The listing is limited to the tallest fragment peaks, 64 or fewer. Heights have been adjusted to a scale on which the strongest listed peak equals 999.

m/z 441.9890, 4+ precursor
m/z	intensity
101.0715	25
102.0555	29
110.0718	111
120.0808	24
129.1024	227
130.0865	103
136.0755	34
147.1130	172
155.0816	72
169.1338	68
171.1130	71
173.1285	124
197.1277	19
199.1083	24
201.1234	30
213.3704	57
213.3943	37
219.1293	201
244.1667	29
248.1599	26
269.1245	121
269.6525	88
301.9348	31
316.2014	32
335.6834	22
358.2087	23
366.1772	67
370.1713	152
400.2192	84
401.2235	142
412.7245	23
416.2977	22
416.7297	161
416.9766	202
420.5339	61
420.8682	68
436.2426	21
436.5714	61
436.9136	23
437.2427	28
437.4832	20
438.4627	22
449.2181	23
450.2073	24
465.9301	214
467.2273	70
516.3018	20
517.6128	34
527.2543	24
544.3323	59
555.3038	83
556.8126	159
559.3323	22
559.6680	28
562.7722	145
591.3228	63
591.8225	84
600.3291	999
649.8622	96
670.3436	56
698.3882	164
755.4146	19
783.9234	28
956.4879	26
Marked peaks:
y1: 147.1130
y2: 244.1667
y4: 358.2087
y8: 670.3436
y8++: 335.6834
y12++: 556.8126
y13++: 600.3291
y14++: 649.8622
y15++: 698.3882
y15+++: 465.9301
y16++: 755.4146
y17++: 783.9234
y18+++: 555.3038
y18++++: 416.7297
b2: 199.1083
b4: 370.1713
b5: 467.2273
y1-H2O: 129.1024
y1-NH3: 130.0865
y13-H2O++: 591.3228
y13-NH3++: 591.8225
b5-H2O: 449.2181
a2: 171.1130
prec-H2O++++: 437.4832
internal PG: 155.0816
internal PV-CO: 169.1338
internal PV: 197.1277
internal PGN: 269.1245
internal PGNP: 366.1772
y18++++ iso1: 416.9766
Candidate peptides:
  TPGNPVSSARKPGSAGGPK (near certain, 99%)
Matched intensity: 67% | Precursor neutral mass: 1763.927 Da | Order not fixed by the main ion series: S8-K11, P12-A15

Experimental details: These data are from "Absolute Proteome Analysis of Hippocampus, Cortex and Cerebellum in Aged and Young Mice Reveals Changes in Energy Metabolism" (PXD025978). The specimen is from Mus musculus. Experimental condition: strain: C57BL/10J; extract: SDS lysate, MED FASP LysC and trypsin digest. Digestion: trypsin. For these measurements the instrument was Q Exactive HF and fragmentation was done by HCD.